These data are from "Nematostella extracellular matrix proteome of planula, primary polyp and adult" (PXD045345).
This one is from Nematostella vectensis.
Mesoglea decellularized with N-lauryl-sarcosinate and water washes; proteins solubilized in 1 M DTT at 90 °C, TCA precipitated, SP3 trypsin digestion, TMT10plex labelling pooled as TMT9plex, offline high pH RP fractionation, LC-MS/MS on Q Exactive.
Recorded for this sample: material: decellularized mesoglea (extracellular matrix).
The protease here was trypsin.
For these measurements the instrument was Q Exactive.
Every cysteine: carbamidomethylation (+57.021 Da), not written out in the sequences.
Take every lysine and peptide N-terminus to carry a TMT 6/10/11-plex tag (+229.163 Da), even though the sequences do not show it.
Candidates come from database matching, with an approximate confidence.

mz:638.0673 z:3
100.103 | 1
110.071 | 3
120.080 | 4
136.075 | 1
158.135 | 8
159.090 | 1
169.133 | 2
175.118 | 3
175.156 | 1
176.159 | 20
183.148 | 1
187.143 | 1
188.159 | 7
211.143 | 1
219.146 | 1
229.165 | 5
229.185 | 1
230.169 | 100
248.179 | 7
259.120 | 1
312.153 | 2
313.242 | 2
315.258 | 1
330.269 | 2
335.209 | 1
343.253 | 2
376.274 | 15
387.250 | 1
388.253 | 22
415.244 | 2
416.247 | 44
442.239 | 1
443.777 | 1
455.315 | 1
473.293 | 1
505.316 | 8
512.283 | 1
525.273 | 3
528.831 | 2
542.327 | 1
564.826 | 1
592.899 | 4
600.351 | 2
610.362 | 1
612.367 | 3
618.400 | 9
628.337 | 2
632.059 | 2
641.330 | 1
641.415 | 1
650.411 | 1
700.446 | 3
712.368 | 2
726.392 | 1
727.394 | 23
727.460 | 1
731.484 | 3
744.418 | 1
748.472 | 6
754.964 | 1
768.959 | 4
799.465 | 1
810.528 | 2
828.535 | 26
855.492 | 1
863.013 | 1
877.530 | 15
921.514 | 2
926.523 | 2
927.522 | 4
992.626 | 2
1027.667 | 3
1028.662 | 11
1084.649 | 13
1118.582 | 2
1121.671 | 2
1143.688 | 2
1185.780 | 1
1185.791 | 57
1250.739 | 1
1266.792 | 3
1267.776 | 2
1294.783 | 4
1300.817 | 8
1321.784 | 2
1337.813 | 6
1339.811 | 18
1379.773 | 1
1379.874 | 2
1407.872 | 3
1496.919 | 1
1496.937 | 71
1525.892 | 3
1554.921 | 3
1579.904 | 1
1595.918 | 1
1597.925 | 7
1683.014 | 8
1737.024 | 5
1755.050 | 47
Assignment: WPVDKPLLEK (99%)
Theoretical neutral mass: 1911.1802 Da
Marked peaks: 230.169 -> cleaved tag | 1496.937 -> y9 | 1185.791 -> y6 | 416.247 -> b1 | 828.535 -> y5 | 727.394 -> b4 | 388.253 -> a1 | 376.274 -> y1 | 1084.649 -> b5 | 618.400 -> y3 | 505.316 -> y2 | 1300.817 -> y7 | 1294.783 -> b7 | 768.959 -> b9(2+) | 731.484 -> y4 | 1266.792 -> a7 | 1407.872 -> b8 | 700.446 -> y8(2+) | 612.367 -> b3 | 810.528 -> y5-H2O | 312.153 -> int PVD | 1379.874 -> a8 | 632.059 -> parent-H2O(3+) | 211.143 -> int PL | 183.148 -> int PL-CO | 455.315 -> int KP | 159.090 -> immonium W | 473.293 -> int DK